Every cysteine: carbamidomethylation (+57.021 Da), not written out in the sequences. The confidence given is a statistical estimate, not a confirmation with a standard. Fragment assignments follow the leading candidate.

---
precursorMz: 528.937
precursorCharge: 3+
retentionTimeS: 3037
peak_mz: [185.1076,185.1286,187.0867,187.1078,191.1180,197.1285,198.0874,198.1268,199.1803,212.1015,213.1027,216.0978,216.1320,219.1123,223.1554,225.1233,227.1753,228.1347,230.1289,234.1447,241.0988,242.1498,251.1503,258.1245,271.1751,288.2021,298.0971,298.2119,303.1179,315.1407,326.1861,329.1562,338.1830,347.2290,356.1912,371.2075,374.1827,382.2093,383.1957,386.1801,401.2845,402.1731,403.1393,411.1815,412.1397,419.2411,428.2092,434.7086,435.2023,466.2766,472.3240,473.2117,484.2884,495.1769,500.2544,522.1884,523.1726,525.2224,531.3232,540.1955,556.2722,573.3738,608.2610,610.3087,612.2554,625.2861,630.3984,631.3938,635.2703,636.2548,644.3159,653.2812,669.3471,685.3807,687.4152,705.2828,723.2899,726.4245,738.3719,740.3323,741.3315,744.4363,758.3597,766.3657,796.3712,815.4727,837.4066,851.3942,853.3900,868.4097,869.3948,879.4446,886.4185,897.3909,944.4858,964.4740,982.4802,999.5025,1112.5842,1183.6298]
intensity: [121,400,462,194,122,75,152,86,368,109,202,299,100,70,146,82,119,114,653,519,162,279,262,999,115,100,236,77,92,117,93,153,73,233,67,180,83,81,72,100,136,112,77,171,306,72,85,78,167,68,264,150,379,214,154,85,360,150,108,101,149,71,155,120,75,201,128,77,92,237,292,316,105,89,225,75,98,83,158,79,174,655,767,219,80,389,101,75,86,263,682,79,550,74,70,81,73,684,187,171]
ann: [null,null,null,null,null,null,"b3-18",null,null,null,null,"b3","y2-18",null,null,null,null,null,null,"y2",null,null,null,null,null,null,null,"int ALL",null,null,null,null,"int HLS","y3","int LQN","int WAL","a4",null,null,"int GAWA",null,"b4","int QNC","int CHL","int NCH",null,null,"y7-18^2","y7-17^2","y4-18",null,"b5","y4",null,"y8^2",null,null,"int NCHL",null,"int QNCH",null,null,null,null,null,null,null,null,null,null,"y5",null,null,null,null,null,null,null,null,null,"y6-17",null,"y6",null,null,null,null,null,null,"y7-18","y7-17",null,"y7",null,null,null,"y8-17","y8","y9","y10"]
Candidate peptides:
- SGAWALLQNCHLSK | firm
Modifications: only the fixed ones; Elemental formula: C69H109N21O20S; Observed mass: 1583.789 Da; Order not fixed by the main ion series: S1-A3, S13-K14

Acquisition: Sample source (organism): Leishmania mexicana MHOM/GT/2001/U1103. Cleaved with trypsin. Instrument: Q Exactive (fragmentation by HCD).